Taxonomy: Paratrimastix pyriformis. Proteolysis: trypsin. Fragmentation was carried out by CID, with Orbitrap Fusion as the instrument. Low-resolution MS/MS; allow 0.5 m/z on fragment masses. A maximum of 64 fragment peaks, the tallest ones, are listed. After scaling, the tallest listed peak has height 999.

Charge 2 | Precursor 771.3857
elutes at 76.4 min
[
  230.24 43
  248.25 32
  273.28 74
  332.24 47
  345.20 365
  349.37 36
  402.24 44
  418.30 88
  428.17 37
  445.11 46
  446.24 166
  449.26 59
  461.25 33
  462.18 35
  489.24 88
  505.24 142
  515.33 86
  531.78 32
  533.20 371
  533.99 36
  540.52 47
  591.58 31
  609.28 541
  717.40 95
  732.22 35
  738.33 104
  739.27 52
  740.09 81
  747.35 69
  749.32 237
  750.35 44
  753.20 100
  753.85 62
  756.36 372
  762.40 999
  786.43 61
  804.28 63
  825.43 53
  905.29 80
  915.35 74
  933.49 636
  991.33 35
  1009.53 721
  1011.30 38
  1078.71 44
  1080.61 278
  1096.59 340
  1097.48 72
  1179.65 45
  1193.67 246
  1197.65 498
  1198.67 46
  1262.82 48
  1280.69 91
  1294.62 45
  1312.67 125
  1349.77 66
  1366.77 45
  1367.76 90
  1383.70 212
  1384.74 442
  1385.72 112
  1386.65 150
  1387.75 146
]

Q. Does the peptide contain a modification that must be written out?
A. Yes, this peptide has a TMT 6/10/11-plex tag on the N-terminus.

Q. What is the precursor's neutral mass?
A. M = (m/z − 1.00728) × 2 = 1540.757 Da.

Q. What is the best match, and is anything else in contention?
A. (tmt)-DTSPSSEFLSSR 99%

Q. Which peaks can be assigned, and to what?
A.
y4+ 462.18
y5+ 609.28
y6+ 738.33
y7+ 825.43
y9+ 1009.53
y10+ 1096.59
y11+ 1197.65
b1+ 345.20
b2+ 446.24
b3+ 533.20
b5+ 717.40
b7+ 933.49
b8+ 1080.61
b9+ 1193.67
b10+ 1280.69
b11+ 1367.76
y3-NH3+ 332.24
y10-H2O+ 1078.71
y11-H2O+ 1179.65
b2-H2O+ 428.17
b3-H2O+ 515.33
b6-H2O+ 786.43
b11-H2O+ 1349.77
a2+ 418.30
a3+ or y9++ 505.24
precursor-H2O++ 762.40
y6+ M+1 739.27
y10+ M+1 1097.48
y11+ M+1 1198.67

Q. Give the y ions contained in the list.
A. y4, y5, y6, y7, y9, y10 and y11.

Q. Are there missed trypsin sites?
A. No missed sites.